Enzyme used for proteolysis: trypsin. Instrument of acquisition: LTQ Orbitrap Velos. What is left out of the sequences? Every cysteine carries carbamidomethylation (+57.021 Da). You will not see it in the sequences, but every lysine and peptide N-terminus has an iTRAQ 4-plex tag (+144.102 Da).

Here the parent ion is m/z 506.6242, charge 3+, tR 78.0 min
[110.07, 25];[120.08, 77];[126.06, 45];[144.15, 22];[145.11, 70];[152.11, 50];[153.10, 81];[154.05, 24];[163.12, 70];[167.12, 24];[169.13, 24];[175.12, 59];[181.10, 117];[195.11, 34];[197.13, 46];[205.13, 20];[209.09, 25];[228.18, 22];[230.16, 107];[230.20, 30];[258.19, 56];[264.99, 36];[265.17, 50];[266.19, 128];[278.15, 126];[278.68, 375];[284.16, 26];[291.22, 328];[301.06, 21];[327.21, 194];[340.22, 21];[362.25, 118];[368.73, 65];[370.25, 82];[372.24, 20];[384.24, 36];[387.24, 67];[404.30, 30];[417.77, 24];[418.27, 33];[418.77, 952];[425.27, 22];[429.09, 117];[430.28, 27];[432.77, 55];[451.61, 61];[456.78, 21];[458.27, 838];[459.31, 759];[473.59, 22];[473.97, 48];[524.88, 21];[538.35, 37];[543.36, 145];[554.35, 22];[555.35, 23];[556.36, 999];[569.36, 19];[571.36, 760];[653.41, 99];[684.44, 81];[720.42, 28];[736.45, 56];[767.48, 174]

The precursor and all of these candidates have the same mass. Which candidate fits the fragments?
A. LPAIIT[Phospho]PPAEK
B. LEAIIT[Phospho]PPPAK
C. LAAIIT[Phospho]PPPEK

B, which is LEAIIT[Phospho]PPPAK. Compare the matched b and y ions: 2 for A, 13 for B and 2 for C.

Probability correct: 0.99
Peak identities:
ion	m/z
y1	291.22
y2	362.25
y3	459.31
y3^2	230.16
y4	556.36
y4^2	278.68
y5	653.41
y5^2	327.21
b1	258.19
b2	387.24
b3	458.27
b4	571.36
b5	684.44
y4-H2O	538.35
y6-H3PO4	736.45
y6-H3PO4^2	368.73
y7-H3PO4^2	425.27
b6-H3PO4	767.48
a1	230.20
a3	430.28
a4	543.36
parent-H3PO4^3	473.97
PP-CO internal	167.12
PP internal	195.11
whole tag	145.11